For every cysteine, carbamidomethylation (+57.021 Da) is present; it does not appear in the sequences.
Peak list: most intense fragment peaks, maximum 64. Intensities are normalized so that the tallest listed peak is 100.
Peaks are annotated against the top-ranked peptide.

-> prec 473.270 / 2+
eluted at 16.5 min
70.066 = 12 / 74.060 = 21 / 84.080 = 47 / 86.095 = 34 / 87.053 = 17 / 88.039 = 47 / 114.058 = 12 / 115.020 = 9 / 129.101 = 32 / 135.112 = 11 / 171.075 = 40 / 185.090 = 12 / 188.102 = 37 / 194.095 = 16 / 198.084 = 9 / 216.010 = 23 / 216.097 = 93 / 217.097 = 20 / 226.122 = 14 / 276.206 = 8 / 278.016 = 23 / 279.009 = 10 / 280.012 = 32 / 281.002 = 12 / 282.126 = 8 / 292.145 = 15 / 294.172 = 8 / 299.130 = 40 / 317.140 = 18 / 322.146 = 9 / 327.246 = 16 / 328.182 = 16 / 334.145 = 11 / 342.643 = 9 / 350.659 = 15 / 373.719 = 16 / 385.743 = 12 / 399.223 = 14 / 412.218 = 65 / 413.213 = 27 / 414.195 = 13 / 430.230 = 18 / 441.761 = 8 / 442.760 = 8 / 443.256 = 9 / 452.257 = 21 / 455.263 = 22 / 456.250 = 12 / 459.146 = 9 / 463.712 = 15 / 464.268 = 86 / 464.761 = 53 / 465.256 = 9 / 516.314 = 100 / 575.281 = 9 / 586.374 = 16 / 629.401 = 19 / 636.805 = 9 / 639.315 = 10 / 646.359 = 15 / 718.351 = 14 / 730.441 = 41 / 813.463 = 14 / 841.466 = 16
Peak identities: no ion series assigned
Assignment: unidentified

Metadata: Sample organism: Morus alba. Experimental condition: material: suspension culture cells; extract: total protein, phenol extraction, tryptic digest. Digestion: trypsin. Setup: 6550 iFunnel Q-TOF LC/MS, CID.